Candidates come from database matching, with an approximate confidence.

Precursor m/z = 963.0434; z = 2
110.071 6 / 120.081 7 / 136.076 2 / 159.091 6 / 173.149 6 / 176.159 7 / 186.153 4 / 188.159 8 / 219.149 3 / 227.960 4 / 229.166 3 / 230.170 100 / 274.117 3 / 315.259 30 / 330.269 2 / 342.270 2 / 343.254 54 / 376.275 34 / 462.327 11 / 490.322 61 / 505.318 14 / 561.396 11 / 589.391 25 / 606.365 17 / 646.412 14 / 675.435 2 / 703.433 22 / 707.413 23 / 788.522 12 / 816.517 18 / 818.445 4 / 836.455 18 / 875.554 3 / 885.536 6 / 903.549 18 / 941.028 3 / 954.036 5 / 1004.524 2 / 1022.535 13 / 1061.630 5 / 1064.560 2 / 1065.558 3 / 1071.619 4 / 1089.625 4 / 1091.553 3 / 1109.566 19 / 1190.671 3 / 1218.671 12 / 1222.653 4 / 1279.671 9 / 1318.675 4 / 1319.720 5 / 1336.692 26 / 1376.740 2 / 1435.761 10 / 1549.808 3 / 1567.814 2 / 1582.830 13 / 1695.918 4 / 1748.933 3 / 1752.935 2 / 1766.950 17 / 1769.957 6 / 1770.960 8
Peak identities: 230.170 = cleaved tag, 490.322 = b2, 343.254 = b1, 376.275 = y1, 315.259 = a1, 1336.692 = y10, 589.391 = b3, 707.413 = y4, 703.433 = b5, 1109.566 = y7, 836.455 = y5, 903.549 = b7, 816.517 = b6, 606.365 = y3, 505.318 = y2, 646.412 = b4, 1582.830 = y12, 1022.535 = y6, 1218.671 = b9, 788.522 = a6, 462.327 = a2, 561.396 = a3, 1435.761 = y11, 1279.671 = y9, 120.081 = imm F, 159.091 = imm W, 885.536 = b7-H2O, 954.036 = prec-H2O++, 1319.720 = b10, 1061.630 = a8, 1089.625 = b8, 818.445 = y5-H2O, 1318.675 = y10-H2O, 1071.619 = b8-H2O, 1222.653 = y8, 1549.808 = b12, 1190.671 = a9, 875.554 = a7, 274.117 = internal-SW, 1091.553 = y7-H2O, 675.435 = a5, 1004.524 = y6-H2O
ID: (tmt)-LFVGGLSWETTEK(tmt)
Estimated confidence: 0.99
Molecular formula: C84[13C]8H143N17[15N]2O25
Monoisotopic mass: 1924.0712 Da
Error: +0.6 ppm
Protein's organism: Drosophila melanogaster
Neutral mass: 1924.072 Da
Order not shown by the fragments: none

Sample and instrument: Material from Drosophila melanogaster was analysed. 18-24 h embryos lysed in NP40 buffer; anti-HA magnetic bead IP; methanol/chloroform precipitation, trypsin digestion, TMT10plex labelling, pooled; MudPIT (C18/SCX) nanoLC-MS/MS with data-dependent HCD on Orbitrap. enzyme=trypsin. Setup: Orbitrap Fusion, HCD.